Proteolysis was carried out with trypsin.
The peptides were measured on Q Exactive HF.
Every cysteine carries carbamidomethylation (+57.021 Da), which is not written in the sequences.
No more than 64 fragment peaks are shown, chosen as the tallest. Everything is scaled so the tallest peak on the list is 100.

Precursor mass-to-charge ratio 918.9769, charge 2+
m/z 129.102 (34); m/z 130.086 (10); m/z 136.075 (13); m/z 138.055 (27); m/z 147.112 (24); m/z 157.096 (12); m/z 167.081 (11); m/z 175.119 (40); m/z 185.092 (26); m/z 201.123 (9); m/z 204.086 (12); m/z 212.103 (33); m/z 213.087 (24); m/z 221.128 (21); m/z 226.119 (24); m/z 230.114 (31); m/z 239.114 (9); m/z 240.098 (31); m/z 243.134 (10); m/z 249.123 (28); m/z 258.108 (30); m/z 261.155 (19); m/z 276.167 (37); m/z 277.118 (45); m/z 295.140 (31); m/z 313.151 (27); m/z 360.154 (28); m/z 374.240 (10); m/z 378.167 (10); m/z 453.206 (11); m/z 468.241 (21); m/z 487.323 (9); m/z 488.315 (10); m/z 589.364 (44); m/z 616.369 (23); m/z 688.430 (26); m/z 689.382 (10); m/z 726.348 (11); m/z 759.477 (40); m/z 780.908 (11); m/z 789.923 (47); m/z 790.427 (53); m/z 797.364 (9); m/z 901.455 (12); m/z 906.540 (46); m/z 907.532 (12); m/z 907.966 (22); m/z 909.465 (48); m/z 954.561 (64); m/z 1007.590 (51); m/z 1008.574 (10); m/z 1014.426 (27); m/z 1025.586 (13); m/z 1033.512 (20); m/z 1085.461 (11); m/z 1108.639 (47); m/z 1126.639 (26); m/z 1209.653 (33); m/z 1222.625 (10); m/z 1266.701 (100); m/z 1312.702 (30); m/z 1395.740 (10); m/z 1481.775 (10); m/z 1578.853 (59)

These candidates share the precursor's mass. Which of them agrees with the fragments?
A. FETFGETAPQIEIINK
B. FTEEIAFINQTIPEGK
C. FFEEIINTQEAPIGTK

A, peptide FETFGETAPQIEIINK.

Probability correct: 0.99
Fragment ions: 129.102 (y1-H2O), 130.086 (y1-NH3), 147.112 (y1), 249.123 (a2), 261.155 (y2), 277.118 (b2), 360.154 (b3-H2O), 374.240 (y3), 378.167 (b3), 468.241 (internal PQIE), 487.323 (y4), 616.369 (y5), 780.908 (y14²⁺), 954.561 (y8), 1007.590 (y9-H2O), 1008.574 (y9-NH3), 1025.586 (y9), 1108.639 (y10-H2O), 1126.639 (y10), 1312.702 (y12)
Looks chimeric with: QEPSQGTTTFAVTSILR, charge 2, m/z 918.48; its peaks: 175.119 (y1), 258.108 (b2), 488.315 (y4), 589.364 (y5), 688.430 (y6), 906.540 (y8), 1266.701 (y12), 1578.853 (y15)